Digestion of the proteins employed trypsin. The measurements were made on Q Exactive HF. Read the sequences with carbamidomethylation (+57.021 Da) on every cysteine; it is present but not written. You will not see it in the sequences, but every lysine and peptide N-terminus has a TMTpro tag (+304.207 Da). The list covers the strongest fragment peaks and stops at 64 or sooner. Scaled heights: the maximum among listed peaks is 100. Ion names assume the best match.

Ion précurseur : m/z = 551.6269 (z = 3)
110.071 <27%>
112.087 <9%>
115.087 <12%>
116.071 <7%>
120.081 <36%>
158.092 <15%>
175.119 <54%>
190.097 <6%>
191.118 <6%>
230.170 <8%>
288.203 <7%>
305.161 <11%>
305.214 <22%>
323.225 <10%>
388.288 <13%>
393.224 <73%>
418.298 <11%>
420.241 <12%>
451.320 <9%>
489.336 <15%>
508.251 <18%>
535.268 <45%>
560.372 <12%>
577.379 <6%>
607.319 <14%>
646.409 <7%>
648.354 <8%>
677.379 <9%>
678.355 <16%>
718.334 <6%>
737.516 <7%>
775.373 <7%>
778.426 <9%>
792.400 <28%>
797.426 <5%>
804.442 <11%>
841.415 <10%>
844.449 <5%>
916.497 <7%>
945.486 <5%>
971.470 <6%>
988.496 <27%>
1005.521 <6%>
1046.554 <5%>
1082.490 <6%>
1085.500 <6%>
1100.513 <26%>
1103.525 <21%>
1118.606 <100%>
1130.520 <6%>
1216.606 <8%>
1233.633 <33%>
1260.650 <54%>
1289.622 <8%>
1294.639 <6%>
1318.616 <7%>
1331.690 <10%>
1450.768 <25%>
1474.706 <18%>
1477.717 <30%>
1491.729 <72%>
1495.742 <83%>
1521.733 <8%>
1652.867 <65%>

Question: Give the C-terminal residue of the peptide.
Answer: Residue: arginine (R).

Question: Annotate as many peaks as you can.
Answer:
112.09	imm. R-NH3
120.08	imm. F
158.09	y1-NH3
175.12	y1
305.16	y2-NH3
305.21	cleaved tag
393.22	y3
420.24	b1
508.25	y4
535.27	b2
607.32	y5
648.35	b3
678.36	y6
775.37	y7-NH3
792.40	y7
844.45	b5-NH3
988.50	y9-NH3
1005.52	y9
1046.55	b7
1118.61	y10
1216.61	y11-NH3
1233.63	y11
1260.65	b9
1331.69	b10
1652.87	precursor

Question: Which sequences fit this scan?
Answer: DDIGRNAVDAFR (0.99)